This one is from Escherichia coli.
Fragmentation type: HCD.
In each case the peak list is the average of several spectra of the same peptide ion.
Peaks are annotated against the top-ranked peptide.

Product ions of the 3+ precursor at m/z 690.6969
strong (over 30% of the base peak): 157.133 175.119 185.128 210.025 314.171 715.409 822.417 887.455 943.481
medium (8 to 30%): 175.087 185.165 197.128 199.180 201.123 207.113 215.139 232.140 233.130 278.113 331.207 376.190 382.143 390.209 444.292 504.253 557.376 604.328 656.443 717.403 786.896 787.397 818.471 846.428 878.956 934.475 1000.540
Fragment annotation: 175.12 [y1 +R] | 232.14 [y2 +G] | 331.21 [y3 +V] | 444.29 [y4 +I] | 557.38 [y5 +L] | 656.44 [y6 +V] | 786.90 [y13++] | 822.42 [y14++ +A] | 878.96 [y15++ +L] | 943.48 [y16++ +E] | 185.13 [b2 +AI] | 314.17 [b3 +E] | 934.48 [y16-H2O++] | 157.13 [a2] | 787.40 [y13++ isotope]
Proposed sequence: AIELANQRNEC(cam)DVLIVGR
Certainty: very high
Mods: carbamidomethylation on C11 | Calculated monoisotopic mass: 2069.0688 Da | Share of listed intensity explained: 54% | Protein match: Exodeoxyribonuclease 7 large subunit (xseA, P04994) | Taxon: Escherichia coli | Residues whose order the peaks leave open: A1-I2, N6-D12